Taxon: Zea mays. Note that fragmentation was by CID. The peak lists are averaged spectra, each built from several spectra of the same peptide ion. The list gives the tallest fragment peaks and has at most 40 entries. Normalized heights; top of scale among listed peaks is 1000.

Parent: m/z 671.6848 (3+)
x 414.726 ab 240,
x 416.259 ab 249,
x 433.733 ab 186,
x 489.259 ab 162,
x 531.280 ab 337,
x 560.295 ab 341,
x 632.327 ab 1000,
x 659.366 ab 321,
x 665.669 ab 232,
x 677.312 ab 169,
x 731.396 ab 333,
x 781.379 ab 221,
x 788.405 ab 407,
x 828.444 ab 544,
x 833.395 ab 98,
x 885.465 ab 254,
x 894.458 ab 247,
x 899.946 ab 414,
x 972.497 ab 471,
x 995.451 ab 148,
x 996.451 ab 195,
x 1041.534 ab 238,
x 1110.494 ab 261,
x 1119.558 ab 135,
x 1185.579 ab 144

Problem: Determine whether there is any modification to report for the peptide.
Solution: No, none.

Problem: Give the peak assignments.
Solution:
| m/z | ion |
|---|---|
| 414.726 | y8^2+ |
| 416.259 | y4 |
| 531.280 | y5 |
| 560.295 | y11^2+ |
| 632.327 | y6 |
| 665.669 | precursor-H2O^3+ |
| 731.396 | y7 |
| 781.379 | b7 |
| 828.444 | y8 |
| 885.465 | y9 |
| 894.458 | b8 |
| 899.946 | y17^2+ |
| 972.497 | y10 |
| 1041.534 | b9 |
| 1119.558 | y11 |
| 1185.579 | b11 |

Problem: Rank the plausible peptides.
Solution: TLDLSHNLFSGPVTDGIAR (confident)

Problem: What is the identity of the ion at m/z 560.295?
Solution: The peak at m/z 560.295 is y11^2+: the last 11 residues (FSGPVTDGIAR), charge 2+.

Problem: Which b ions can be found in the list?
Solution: b7, b8, b9 and b11.

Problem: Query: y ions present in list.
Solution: y4, y5, y6, y7, y8, y9, y10, y11 and y17.

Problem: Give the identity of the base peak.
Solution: The peak at m/z 632.327 is y6: the last 6 residues (TDGIAR), charge 1+.